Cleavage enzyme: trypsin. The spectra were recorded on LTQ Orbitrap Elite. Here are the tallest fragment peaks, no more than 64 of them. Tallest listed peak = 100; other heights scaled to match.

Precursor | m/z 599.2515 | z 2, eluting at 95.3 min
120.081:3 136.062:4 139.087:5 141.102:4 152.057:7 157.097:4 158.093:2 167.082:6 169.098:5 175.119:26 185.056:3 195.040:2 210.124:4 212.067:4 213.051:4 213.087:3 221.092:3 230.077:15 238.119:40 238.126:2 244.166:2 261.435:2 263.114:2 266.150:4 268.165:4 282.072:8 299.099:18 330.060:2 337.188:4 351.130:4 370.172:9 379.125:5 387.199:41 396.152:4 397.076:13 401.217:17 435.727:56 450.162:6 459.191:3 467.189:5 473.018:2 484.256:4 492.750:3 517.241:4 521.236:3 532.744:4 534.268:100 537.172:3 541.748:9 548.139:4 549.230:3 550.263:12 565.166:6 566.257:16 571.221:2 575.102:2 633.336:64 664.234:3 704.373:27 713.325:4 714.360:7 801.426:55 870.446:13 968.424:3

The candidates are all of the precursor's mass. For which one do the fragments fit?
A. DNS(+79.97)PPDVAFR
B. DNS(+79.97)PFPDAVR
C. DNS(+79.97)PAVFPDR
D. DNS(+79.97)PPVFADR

C
The number of matched b and y ions is 7 for A, 7 for B, 12 for C and 7 for D.

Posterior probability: 99%
Explained peaks:
534.268,y4
633.336,y5
435.727,y8-H3PO4^2
801.426,y7
387.199,y3
704.373,y6
175.119,y1
299.099,b3-H3PO4
401.217,y7^2
566.257,b6-H3PO4
230.077,b2
870.446,y8-H3PO4
397.076,b3
550.263,precursor-H3PO4^2
370.172,y3-NH3
565.166,b5
169.098,internal PA
467.189,b5-H3PO4
713.325,b7-H3PO4
213.051,b2-NH3
268.165,internal PAV
517.241,y4-NH3
548.139,b5-NH3
212.067,b2-H2O
396.152,b4-H3PO4
141.102,internal PA-CO
492.750,y9-H3PO4^2
537.172,a5
120.081,Imm-F
664.234,b6
213.087,internal PD
968.424,y8
158.093,y1-NH3